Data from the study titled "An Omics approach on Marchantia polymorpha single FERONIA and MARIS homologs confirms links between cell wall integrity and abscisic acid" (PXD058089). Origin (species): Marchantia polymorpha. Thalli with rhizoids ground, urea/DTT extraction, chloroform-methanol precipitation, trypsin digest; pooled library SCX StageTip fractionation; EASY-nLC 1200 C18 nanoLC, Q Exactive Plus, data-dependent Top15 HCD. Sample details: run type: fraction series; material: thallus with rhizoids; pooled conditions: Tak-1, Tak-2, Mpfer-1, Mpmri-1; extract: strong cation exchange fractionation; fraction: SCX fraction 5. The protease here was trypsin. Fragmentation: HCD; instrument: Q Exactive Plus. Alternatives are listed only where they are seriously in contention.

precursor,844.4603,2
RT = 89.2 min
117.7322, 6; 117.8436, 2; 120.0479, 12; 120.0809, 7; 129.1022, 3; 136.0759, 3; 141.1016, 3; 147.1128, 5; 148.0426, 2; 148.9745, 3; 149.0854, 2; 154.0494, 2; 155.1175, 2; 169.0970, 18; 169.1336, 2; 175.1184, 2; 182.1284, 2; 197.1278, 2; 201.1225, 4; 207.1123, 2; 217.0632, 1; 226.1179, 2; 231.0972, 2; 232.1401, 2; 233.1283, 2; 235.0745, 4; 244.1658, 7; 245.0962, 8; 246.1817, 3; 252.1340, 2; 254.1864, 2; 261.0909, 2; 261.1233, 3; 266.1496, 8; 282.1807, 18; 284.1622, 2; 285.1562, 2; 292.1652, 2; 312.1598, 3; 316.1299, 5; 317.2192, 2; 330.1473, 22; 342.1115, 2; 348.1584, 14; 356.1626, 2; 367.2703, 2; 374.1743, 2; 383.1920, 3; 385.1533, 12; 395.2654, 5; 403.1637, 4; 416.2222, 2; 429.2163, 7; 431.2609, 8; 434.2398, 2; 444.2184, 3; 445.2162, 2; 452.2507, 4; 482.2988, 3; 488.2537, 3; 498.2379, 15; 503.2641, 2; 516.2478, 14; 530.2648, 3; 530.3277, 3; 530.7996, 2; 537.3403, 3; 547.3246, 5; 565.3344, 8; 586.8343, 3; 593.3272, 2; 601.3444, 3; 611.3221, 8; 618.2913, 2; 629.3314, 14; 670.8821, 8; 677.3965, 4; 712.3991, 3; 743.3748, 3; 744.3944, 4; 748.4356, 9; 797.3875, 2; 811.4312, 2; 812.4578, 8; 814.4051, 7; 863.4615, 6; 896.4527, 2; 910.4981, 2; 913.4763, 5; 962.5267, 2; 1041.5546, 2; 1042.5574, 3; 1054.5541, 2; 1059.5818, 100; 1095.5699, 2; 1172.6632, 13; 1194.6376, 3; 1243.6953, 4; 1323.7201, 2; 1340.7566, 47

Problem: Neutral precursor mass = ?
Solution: With 1.00728 as the proton mass, (m/z − 1.00728) × 2 = 1686.906 Da.

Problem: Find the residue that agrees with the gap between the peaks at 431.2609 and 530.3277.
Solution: The gap is 99.0668, which matches valine (V), residue mass 99.0684.

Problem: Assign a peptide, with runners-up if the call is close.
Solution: LSM[Oxidation]PALPVDAFVNAVK [confident]

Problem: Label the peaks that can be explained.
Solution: y10 at 1059.5818 | y13 at 1340.7566 | b3-H2O at 330.1473 | int. PA at 169.0970 | int. PAL at 282.1807 | b5-H2O at 498.2379 | b5 at 516.2478 | b6 at 629.3314 | b3 at 348.1584 | y11 at 1172.6632 | y7 at 748.4356 | b6-CH4SO at 565.3344 | y4 at 431.2609 | b6-H2O at 611.3221 | y13 2+ at 670.8821 | p-CH4SO 2+ at 812.4578 | int. M[Oxidation]P at 245.0962 | int. M[Oxidation]PAL at 429.2163 | immonium F at 120.0809 | y8 at 863.4615 | int. M[Oxidation]PA at 316.1299 | y1 at 147.1128 | y6 at 677.3965 | y12 at 1243.6953 | b2 at 201.1225 | int. SM[Oxidation]PA at 403.1637 | b5-CH4SO at 452.2507 | y14 2+ at 744.3944 | int. SM[Oxidation] at 235.0745 | y14-CH4SO 2+ at 712.3991 | y5 at 530.3277 | int. PA-CO at 141.1016 | int. PVDA at 383.1920 | y11 2+ at 586.8343 | y1-H2O at 129.1022 | a5 at 488.2537 | y2 at 246.1817 | y10-NH3 at 1042.5574 | b3-CH4SO at 284.1622 | b4 at 445.2162 | y9 at 962.5267 | y3 at 317.2192 | int. VNA at 285.1562 | int. PV at 197.1278 | int. PV-CO at 169.1336 | y13-NH3 at 1323.7201 | int. PALPVD at 593.3272 | int. SM[Oxidation]-H2O at 217.0632

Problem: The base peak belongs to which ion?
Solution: m/z 1059.5818: y10, the last 10 residues (PVDAFVNAVK), charge 1+.

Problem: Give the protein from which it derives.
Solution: Branched-chain-amino-acid aminotransferase (AXG93_3719s1140, A0A176VQ00), residues 189 to 204.